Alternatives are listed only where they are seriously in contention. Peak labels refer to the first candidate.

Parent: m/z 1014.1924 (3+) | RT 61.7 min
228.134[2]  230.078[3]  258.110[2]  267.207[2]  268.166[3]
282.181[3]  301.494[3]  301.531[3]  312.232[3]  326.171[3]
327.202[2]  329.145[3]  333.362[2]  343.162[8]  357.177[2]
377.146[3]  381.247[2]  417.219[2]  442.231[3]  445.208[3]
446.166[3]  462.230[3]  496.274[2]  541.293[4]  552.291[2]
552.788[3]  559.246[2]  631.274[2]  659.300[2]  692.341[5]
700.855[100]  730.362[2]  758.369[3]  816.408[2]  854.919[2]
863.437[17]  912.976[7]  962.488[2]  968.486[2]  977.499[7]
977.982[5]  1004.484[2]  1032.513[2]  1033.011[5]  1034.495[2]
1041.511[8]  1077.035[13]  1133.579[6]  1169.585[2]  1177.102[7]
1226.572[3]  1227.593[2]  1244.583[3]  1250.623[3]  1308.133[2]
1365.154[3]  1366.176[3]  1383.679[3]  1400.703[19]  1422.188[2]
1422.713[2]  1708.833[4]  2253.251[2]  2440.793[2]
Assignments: y7++ = 417.219, y10++ +AQA = 552.291, y13 +PAE = 1400.703, y13++ = 700.855, y14++ +D = 758.369, y16++ +PL = 863.437, y17++ +V = 912.976, y18++ +E = 977.499, y19++ +Q = 1041.511, y20++ +A = 1077.035, y21++ +L = 1133.579, y22++ +S = 1177.102, y23++ +F = 1250.623, y24++ +D = 1308.133, y25++ +N = 1365.154, b3 +VVL = 312.232, b5 +ND = 541.293, y7-NH3 = 816.408, y13-NH3 = 1383.679, y13-NH3++ = 692.341, y16-NH3 = 1708.833, y16-NH3++ = 854.919, y18-H2O++ = 968.486, y19-H2O++ = 1032.513, y19-NH3++ = 1033.011, LN internal = 228.134, ND internal = 230.078, QE internal = 258.110, EVP internal = 326.171, VLN internal = 327.202, AQE internal = 329.145, LND internal = 343.162, QEV internal = 357.177, NDF internal = 377.146, VLND internal = 442.231, y10++ M+1 = 552.788
Candidate peptides:
#1 VVLNDFSLAQEVPLDPAEAQAGFNPSRR, confident
Modifications: none | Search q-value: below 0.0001 | Precursor neutral mass: 3039.555 Da

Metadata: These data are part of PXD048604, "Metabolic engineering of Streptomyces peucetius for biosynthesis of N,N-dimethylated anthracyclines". Taxon: Streptomyces peucetius subsp. caesius. The industrial Streptomyces peucetius strain G001 was engineered with aclarubicin and rhodomycin pathway genes and a dnrS deletion to produce N,N-dimethylated anthracyclines. Label-free quantitative proteomics of the engineered strain MAG304, grown in E1 medium and harvested after 2, 3 or 4 days, was used to check whether the P450 DoxA is abundant enough. Peptides were generated by digestion with trypsin. The peptide ions were fragmented by HCD; the mass spectrometer was Q Exactive HF.